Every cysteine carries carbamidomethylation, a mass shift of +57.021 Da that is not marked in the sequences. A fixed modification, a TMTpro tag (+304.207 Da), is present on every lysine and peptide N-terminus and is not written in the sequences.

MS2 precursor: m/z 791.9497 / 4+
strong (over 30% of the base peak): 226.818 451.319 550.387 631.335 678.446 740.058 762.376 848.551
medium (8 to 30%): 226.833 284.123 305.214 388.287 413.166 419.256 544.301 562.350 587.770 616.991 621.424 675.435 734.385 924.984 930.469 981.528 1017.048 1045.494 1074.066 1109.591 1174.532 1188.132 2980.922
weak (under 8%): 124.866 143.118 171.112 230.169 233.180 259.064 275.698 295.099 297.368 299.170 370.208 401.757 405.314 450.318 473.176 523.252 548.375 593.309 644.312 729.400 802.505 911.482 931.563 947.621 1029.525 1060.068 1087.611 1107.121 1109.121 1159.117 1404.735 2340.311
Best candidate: NPDMPADELEKLANAVGIGAVK (prob. 0.99)
Monoisotopic mass: 3163.7733 Da | Bonds covered: 16 of 21 | Precursor neutral mass: 3163.770 Da | Stretches of unproven order: P2-D3, P5-A6, L9-K11, G17-I18
Interpreted peaks: b4 (762.38), y1 (451.32), y4 (678.45), y2 (550.39), b3 (631.34), y6 (848.55), y3 (621.42), b11^2 (924.98), b1 (419.26), int(PADE) (413.17), b12^2 (981.53), int(PAD) (284.12), int(EK) (562.35), b8 (1174.53), b13^2 (1017.05), b15^2 (1109.59), b14^2 (1074.07), int(LEK) (675.44), tag ion (305.21), a4 (734.39), b6 (930.47), b7 (1045.49), b16^2 (1159.12), int(LANA) (370.21), int(AV) (171.11), y7 (947.62), int(LAN) (299.17), int(AV-CO) (143.12), y2^2 (275.70)

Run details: Proteolytic enzyme: trypsin. Tandem mass spectra were obtained on Orbitrap Fusion Lumos.